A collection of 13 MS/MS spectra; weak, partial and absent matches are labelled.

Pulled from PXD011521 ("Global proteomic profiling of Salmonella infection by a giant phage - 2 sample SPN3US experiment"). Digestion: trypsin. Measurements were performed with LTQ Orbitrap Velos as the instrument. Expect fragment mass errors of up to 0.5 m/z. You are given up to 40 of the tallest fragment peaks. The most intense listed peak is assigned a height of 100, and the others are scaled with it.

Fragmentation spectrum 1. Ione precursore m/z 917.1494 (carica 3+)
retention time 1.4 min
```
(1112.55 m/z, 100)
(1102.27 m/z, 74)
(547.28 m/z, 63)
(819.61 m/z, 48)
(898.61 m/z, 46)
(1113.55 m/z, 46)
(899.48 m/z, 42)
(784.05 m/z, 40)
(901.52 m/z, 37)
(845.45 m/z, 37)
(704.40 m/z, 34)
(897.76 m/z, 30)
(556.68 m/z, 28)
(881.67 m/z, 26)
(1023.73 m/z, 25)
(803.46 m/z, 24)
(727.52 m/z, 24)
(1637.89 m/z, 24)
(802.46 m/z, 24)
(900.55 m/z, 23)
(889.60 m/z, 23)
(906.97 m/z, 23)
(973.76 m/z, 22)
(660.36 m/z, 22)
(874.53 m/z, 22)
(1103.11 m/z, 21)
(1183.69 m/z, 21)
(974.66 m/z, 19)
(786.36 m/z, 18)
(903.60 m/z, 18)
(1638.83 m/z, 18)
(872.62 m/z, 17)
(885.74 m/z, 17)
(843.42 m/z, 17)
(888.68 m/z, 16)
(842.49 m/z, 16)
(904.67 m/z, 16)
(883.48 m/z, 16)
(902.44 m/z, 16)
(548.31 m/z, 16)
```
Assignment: FAGDLGQLVAAQNPALAPVAGQIPSDTK
Reliability: 90%
Modified residues: none
Monoisotopic mass: 2748.4446 Da
Bonds covered: 9 of 27
Precursor neutral mass: 2748.426 Da
Identified fragments:
mz,ion
547.28,y5
548.31,y5 isotope
660.36,y6
727.52,b15^2
784.05,b16^2
802.46,b8
819.61,b17^2
845.45,y8
883.48,b9-H2O
889.60,y18^2
901.52,b9
902.44,b9 isotope
1102.27,b23^2
1112.55,y11
1113.55,y11 isotope
1183.69,y12
1637.89,b17
1638.83,b17 isotope

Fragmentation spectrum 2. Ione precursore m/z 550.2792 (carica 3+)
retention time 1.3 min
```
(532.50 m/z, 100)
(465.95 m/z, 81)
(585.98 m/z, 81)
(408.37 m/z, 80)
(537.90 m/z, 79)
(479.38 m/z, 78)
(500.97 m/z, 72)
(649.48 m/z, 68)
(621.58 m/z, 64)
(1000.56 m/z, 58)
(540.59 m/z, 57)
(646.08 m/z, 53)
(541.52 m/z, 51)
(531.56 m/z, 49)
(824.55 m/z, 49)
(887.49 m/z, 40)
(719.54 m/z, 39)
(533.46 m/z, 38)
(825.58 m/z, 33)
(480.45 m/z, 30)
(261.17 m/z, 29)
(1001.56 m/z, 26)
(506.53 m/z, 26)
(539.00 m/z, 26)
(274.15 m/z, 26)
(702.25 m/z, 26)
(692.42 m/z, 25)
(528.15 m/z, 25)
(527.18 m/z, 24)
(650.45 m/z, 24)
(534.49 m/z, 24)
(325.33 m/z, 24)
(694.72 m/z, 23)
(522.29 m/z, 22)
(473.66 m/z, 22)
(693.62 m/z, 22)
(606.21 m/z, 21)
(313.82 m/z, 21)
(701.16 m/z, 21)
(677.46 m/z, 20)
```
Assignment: AGATSEMAPALVAAFGGK
Reliability: 90%
Modified residues: none
Monoisotopic mass: 1647.8290 Da
Bonds covered: 6 of 17
Precursor neutral mass: 1647.816 Da
Identified fragments:
mz,ion
261.17,y3
325.33,y7^2
408.37,y4
465.95,y10^2
479.38,y5
480.45,y5 isotope
500.97,b11^2
585.98,b13^2
621.58,b14^2
649.48,y7
650.45,y7 isotope
719.54,b8
887.49,b10
1000.56,b11
1001.56,b11 isotope

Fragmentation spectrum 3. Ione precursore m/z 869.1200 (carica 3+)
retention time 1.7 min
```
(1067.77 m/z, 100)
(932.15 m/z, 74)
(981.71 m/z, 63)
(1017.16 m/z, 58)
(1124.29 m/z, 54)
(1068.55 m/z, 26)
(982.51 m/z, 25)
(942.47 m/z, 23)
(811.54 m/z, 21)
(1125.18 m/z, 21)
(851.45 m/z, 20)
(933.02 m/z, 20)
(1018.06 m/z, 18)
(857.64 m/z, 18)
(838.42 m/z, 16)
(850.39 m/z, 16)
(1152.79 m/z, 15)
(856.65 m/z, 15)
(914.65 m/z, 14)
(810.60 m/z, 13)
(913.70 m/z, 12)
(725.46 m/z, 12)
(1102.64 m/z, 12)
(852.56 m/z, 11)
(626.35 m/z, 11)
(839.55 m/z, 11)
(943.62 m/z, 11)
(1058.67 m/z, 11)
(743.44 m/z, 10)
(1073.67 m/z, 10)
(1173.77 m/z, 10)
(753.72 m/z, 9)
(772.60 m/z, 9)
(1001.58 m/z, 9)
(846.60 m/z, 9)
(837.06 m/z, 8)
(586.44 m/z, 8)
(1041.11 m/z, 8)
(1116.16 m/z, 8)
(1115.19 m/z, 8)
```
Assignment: TGTVLTAVLQDYGTLAGHDIYIAGR
Reliability: 90%
Modified residues: none
Monoisotopic mass: 2604.3548 Da
Bonds covered: 9 of 24
Precursor neutral mass: 2604.338 Da
Identified fragments:
mz,ion
626.35,b7-H2O
725.46,b8-H2O
743.44,b8
811.54,y15^2
838.42,b9-H2O
839.55,b9-H2O isotope
856.65,b9
932.15,y17^2
981.71,y18^2
1001.58,y9
1017.16,y19^2
1067.77,y20^2
1124.29,y21^2
1173.77,y22^2

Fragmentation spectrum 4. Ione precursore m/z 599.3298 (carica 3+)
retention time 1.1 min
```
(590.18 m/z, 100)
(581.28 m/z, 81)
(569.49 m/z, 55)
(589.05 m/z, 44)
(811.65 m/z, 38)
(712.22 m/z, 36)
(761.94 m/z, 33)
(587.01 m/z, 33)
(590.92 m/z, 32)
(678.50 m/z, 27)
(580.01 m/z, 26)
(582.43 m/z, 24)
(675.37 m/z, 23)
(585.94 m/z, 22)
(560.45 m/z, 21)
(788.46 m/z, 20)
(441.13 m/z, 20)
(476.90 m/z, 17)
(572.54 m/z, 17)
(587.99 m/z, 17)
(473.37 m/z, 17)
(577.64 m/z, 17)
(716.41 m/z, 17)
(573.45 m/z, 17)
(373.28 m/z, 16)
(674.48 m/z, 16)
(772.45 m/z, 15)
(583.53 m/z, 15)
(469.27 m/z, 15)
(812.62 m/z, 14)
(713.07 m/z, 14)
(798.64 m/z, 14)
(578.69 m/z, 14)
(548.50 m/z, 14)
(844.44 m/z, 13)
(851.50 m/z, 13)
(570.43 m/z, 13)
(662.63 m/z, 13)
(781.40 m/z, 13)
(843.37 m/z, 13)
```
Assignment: IAAGQPLSITQDEVVVR
Reliability: 90%
Modified residues: none
Monoisotopic mass: 1794.9840 Da
Bonds covered: 7 of 16
Precursor neutral mass: 1794.968 Da
Identified fragments:
mz,ion
373.28,y3
441.13,b5
473.37,y8^2
476.90,b10^2
678.50,y12^2
712.22,b14^2
716.41,y6
761.94,b15^2
811.65,b16^2
844.44,y7
851.50,b9

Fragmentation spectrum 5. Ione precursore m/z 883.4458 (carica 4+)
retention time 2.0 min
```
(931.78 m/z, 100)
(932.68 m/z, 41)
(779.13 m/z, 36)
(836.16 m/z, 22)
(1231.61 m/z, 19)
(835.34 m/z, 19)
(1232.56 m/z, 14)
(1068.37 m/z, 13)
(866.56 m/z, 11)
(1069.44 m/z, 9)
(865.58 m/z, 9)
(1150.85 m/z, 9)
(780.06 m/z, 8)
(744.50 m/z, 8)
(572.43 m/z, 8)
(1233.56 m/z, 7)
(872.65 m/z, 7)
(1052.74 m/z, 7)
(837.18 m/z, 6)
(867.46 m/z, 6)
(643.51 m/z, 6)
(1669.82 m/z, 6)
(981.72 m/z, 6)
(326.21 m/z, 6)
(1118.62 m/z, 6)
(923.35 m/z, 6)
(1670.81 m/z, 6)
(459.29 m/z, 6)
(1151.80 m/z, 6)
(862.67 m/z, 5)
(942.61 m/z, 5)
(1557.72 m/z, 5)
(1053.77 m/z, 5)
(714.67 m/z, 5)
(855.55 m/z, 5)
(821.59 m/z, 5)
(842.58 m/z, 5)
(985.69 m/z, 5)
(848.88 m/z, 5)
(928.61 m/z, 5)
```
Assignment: AGEGIFM(+15.99)AFQYPVEIPGVSNQFFLQTALNAVR
Reliability: 90%
Modified residues: oxidation on M7
Monoisotopic mass: 3529.7704 Da
Bonds covered: 11 of 31
Precursor neutral mass: 3529.754 Da
Identified fragments:
mz,ion
459.29,y4
572.43,y5
643.51,y6
744.50,y7
779.13,b14^2
835.34,b15^2
855.55,y8-NH3
872.65,y8
931.78,y17^2
985.69,y9
1052.74,y19^2
1068.37,b10
1069.44,b10 isotope
1150.85,y21^2
1231.61,b11
1232.56,b11 isotope
1669.82,b15
1670.81,b15 isotope

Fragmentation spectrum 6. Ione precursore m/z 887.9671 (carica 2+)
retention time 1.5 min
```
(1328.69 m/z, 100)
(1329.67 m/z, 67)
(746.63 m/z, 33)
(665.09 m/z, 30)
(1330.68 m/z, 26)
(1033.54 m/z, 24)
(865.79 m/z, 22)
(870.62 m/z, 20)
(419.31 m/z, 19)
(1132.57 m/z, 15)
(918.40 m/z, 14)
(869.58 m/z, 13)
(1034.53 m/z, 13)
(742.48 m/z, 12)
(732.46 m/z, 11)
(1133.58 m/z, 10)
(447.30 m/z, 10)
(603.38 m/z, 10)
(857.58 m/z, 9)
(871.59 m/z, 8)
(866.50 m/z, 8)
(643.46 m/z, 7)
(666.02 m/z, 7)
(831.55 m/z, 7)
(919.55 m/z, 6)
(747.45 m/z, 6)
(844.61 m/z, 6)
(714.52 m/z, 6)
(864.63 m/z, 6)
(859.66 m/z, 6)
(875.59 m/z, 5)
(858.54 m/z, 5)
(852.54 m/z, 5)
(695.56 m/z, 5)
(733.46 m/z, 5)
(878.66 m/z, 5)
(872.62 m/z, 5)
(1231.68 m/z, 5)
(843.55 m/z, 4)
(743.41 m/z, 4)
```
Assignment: LGLYPVVDSVEWIER
Reliability: 99%
Modified residues: none
Monoisotopic mass: 1773.9301 Da
Bonds covered: 8 of 14
Precursor neutral mass: 1773.920 Da
Identified fragments:
mz,ion
419.31,a4
447.30,b4
603.38,y4
643.46,b6
665.09,y11^2
732.46,y5
733.46,y5 isotope
742.48,b7
743.41,b7 isotope
746.63,y12^2
857.58,b8
858.54,b8 isotope
918.40,y7
919.55,y7 isotope
1033.54,y8
1034.53,y8 isotope
1132.57,y9
1133.58,y9 isotope
1231.68,y10
1328.69,y11
1329.67,y11 isotope

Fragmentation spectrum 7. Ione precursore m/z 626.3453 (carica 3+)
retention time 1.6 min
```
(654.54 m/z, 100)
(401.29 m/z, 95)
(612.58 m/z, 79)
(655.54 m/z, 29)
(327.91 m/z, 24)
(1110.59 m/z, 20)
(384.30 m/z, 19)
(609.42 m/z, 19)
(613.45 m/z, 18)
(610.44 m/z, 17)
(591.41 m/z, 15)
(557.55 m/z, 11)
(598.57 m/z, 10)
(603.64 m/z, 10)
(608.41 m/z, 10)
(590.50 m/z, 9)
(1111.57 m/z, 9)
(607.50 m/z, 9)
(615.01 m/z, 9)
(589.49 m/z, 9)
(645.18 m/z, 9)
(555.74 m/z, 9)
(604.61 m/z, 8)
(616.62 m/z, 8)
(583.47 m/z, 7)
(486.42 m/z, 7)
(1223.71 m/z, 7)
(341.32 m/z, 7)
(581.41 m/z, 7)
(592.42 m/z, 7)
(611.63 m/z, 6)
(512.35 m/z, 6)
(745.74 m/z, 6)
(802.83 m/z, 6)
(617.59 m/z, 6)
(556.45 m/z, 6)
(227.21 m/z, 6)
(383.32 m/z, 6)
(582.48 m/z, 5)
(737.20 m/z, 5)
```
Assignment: LTIC(+57.02)TPYFNLPAVLVR
Reliability: 90%
Modified residues: carbamidomethylation on C4
Monoisotopic mass: 1876.0281 Da
Bonds covered: 6 of 15
Precursor neutral mass: 1876.014 Da
Identified fragments:
mz,ion
327.91,y6^2
384.30,y7^2
486.42,y4
555.74,b9^2
557.55,y5
589.49,b5
603.64,b10-H2O^2
612.58,b10^2
645.18,y11^2
654.54,y6
655.54,y6 isotope
737.20,b13-H2O^2
802.83,b14^2
1110.59,b9
1111.57,b9 isotope
1223.71,b10

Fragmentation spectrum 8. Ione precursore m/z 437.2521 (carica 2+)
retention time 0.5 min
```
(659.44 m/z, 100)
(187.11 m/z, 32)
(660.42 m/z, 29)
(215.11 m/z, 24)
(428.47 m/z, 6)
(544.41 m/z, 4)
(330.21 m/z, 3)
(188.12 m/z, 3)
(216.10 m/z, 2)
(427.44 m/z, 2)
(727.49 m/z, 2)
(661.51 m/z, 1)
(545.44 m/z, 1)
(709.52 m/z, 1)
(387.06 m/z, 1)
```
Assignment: TIDGGLAVK
Reliability: 99%
Modified residues: none
Monoisotopic mass: 872.4967 Da
Bonds covered: 3 of 8
Precursor neutral mass: 872.490 Da
Identified fragments:
mz,ion
187.11,a2
215.11,b2
330.21,b3
428.47,prec-H2O^2
544.41,y6
545.44,y6 isotope
659.44,y7
660.42,y7 isotope
709.52,b8-H2O
727.49,b8

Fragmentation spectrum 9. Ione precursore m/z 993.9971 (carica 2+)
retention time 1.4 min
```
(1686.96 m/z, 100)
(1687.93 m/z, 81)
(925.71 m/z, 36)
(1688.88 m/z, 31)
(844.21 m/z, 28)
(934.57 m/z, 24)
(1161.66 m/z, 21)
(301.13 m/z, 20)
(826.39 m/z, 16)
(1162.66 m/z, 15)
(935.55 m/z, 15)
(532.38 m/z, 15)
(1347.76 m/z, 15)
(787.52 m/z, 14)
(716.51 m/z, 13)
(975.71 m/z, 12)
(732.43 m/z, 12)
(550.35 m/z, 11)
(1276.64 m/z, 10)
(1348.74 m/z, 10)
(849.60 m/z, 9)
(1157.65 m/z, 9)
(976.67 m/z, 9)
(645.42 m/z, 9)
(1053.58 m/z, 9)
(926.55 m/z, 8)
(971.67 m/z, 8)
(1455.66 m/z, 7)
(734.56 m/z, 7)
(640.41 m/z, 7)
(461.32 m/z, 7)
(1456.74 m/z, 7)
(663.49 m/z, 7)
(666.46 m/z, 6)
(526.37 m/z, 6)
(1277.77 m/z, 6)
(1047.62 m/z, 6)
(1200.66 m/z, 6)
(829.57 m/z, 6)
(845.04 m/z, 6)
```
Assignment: HYPLEADNIFAAIAATNR
Reliability: 99%
Modified residues: none
Monoisotopic mass: 1985.9959 Da
Bonds covered: 12 of 17
Precursor neutral mass: 1985.980 Da
Identified fragments:
mz,ion
301.13,b2
461.32,y4
532.38,y5
640.41,b5
645.42,y6
716.51,y7
787.52,y8
826.39,b7
844.21,y16^2
925.71,y17^2
934.57,y9
935.55,y9 isotope
1047.62,y10
1053.58,b9
1161.66,y11
1162.66,y11 isotope
1200.66,b10
1276.64,y12
1277.77,y12 isotope
1347.76,y13
1348.74,y13 isotope
1455.66,b13
1456.74,b13 isotope
1686.96,y16
1687.93,y16 isotope

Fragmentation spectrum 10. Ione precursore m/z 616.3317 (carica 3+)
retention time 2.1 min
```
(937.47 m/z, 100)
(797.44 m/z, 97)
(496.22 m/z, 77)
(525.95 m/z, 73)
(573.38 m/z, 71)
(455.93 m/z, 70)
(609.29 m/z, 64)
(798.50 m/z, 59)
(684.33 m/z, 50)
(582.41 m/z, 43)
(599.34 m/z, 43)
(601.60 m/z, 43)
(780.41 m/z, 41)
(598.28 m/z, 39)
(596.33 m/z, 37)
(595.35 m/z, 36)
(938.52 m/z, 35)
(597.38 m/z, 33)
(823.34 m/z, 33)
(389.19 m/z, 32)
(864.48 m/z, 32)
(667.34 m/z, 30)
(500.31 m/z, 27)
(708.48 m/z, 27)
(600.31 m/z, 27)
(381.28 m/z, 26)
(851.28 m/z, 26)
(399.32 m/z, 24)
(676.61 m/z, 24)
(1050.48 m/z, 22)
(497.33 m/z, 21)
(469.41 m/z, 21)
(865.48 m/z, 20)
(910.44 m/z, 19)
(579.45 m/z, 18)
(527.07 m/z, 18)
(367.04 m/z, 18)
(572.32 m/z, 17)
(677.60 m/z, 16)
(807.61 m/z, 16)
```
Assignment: SANNLLAIINDVLDFSK
Reliability: 99%
Modified residues: none
Monoisotopic mass: 1845.9836 Da
Bonds covered: 11 of 16
Precursor neutral mass: 1845.973 Da
Identified fragments:
mz,ion
381.28,y3
399.32,b8^2
455.93,b9^2
469.41,y8^2
496.22,y4
497.33,y4 isotope
500.31,b5
525.95,y9^2
582.41,y10^2
595.35,b6-H2O
596.33,b6-NH3
609.29,y5
667.34,b13-H2O^2 or b7-NH3
676.61,b13^2
684.33,b7
708.48,y6
797.44,b8
798.50,b8 isotope
807.61,b15^2
823.34,y7
851.28,b16^2
910.44,b9
937.47,y8
938.52,y8 isotope
1050.48,y9

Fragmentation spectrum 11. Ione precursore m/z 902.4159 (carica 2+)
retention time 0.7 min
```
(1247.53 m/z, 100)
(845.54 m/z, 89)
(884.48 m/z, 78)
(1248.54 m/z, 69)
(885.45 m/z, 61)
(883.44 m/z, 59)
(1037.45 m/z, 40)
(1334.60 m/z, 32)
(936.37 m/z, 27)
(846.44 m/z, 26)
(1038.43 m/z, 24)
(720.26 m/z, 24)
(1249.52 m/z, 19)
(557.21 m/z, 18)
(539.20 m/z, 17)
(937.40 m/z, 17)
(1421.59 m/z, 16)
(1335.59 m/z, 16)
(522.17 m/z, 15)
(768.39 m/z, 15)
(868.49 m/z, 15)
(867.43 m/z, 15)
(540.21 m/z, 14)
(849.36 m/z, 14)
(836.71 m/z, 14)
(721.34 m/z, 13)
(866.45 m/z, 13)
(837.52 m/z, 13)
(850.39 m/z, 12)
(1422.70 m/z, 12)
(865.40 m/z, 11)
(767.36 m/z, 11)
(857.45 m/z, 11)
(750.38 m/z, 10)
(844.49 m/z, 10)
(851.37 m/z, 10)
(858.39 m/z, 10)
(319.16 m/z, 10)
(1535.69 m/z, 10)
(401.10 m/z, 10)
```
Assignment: NPGNSSPITSESNTVDGK
Reliability: 50%
Other contenders: NPGNSSPITSESNSIDGK - 40%
Different peptides fit this precursor.
Precursor neutral mass: 1802.817 Da
Identified fragments (first sequence):
mz,ion
319.16,y3
401.10,y4-NH3
539.20,b6-H2O
557.21,b6
720.26,y7
721.34,y7 isotope
750.38,b8-NH3
767.36,b8
768.39,y15^2
845.54,y17^2
849.36,y8
868.49,b9
936.37,y9
1037.45,y10
1038.43,y10 isotope
1247.53,y12
1248.54,y12 isotope
1334.60,y13
1335.59,y13 isotope
1421.59,y14
1422.70,y14 isotope
1535.69,y15

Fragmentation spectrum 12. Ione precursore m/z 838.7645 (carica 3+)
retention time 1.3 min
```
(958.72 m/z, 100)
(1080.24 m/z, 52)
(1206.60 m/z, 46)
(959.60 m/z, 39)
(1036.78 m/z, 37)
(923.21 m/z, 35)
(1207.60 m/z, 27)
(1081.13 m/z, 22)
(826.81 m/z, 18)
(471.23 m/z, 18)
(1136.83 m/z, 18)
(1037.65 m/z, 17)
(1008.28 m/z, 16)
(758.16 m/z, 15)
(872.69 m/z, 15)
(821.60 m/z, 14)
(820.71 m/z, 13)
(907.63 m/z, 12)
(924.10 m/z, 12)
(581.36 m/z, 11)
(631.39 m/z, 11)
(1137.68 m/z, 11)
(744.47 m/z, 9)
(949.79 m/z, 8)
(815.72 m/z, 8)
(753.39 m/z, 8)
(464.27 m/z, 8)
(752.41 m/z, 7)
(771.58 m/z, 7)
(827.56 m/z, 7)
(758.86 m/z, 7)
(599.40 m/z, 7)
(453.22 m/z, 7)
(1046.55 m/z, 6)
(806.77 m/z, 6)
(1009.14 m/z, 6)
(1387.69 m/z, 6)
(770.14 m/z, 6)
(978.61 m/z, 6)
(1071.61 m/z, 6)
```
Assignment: ELLSGVATNSAYLDGLM(+15.99)KPYLSR
Reliability: 90%
Modified residues: oxidation on M17
Monoisotopic mass: 2513.2836 Da
Bonds covered: 9 of 22
Precursor neutral mass: 2513.272 Da
Identified fragments:
mz,ion
581.36,b6-H2O
599.40,b6
753.39,b8-H2O
758.16,y21^3
771.58,b8
815.72,y14^2
872.69,y15^2
923.21,y16^2
958.72,y17^2
1008.28,y18^2
1036.78,y19^2
1080.24,y20^2
1136.83,y21^2
1206.60,b12
1207.60,b12 isotope

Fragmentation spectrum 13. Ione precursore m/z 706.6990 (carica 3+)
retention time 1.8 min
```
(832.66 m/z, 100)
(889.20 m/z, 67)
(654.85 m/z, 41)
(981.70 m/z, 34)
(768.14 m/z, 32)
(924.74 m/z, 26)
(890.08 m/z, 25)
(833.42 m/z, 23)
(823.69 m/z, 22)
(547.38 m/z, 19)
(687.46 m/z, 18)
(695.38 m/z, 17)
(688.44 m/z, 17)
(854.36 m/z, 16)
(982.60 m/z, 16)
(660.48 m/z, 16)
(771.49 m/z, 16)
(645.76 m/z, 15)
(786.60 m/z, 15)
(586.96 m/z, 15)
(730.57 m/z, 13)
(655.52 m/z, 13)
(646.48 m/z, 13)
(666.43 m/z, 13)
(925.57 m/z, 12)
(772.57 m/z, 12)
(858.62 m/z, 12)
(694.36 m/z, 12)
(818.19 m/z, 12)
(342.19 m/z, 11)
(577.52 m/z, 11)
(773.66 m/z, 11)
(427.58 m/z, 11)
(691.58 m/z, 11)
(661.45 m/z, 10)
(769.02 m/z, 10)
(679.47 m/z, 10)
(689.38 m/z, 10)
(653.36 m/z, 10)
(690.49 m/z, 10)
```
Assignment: GVNAIELMHDAIGHIMQLR
Reliability: 99%
Modified residues: none
Monoisotopic mass: 2117.0874 Da
Bonds covered: 10 of 18
Precursor neutral mass: 2117.075 Da
Identified fragments:
mz,ion
342.19,b4
547.38,y4
577.52,y10^2
645.76,y11^2
654.85,y17^3
660.48,y5
679.47,b7-H2O
768.14,y13^2
786.60,b15^2
832.66,y14^2
854.36,y7
889.20,y15^2
924.74,y16^2
981.70,y17^2